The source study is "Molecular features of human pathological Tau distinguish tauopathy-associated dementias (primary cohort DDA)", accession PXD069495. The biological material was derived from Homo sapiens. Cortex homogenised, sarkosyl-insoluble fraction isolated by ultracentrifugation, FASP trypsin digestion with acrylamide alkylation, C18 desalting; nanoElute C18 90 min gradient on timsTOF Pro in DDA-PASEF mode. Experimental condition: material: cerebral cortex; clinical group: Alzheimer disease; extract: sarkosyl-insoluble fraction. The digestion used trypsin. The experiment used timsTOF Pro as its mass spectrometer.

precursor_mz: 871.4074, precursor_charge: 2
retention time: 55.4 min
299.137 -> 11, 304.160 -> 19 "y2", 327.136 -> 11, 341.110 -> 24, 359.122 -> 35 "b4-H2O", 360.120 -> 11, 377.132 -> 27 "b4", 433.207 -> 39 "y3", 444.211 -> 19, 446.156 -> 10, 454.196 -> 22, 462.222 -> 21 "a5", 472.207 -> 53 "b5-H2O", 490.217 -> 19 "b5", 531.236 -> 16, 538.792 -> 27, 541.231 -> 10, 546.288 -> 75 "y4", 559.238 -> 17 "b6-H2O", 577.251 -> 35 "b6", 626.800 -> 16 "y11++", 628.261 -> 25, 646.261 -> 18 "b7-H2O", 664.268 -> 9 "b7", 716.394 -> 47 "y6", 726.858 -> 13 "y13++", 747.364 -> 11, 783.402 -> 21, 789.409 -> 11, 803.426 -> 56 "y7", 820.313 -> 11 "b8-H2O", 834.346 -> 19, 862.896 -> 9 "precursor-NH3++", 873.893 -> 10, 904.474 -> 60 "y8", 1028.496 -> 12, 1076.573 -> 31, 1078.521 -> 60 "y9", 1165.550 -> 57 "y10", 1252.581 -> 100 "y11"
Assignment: DSSSLSSC[Propionamide]TSGILEER
Estimated probability: 99%
Formula: C68H116N20O31S; Calculated mass: 1740.7836 Da; Precursor error: +9.5 ppm; Share of listed intensity explained: 73%; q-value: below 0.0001; Observed mass: 1740.800 Da; Order not fixed by the main ion series: D1-S3, G11-I12, E15-R16